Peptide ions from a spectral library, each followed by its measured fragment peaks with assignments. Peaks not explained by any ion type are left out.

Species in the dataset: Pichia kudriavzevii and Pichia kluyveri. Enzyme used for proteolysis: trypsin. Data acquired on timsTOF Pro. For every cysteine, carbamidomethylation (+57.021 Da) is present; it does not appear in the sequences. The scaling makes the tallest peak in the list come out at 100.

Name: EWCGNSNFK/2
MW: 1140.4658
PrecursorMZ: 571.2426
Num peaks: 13
294.182 5 y2
298.117 8 b2-18
413.682 13 y7^2
478.230 6 y4-17
495.253 17 y4
562.732 6 prec-17^2
609.297 20 y5
648.317 6 y6-18
649.301 14 y6-17
666.322 100 y6
716.249 13 b6-18
809.328 12 y7-17
826.356 96 y7
P(correct): 99%

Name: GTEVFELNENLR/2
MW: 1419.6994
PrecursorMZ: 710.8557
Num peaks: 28
270.108 15 b3-18
277.119 2 int(FE)
288.117 16 b3
288.202 2 y2
359.192 9 a4
387.187 28 b4
402.245 8 y3
506.257 6 a5
509.255 2 y8-17^2
516.246 5 b5-18
517.770 7 y8^2
531.289 11 y4
534.253 9 b5
645.284 3 b6-18
645.330 54 y5
663.298 10 b6
682.343 1 y11^2
701.853 13 prec-18^2
740.400 2 y6-18
741.390 2 y6-17
758.412 61 y6
776.378 10 b7
869.445 4 y7-18
887.456 87 y7
1016.516 3 y8-18
1017.507 7 y8-17
1034.526 100 y8
1133.593 20 y9
P(correct): 99%

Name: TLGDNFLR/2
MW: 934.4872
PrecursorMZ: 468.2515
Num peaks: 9
434.168 2 int(GDNF)
435.275 1 y3
532.286 2 y4-17
549.316 15 y4
664.344 8 y5
703.352 2 y6-18
704.339 5 y6-17
721.363 100 y6
834.448 7 y7
P(correct): 99%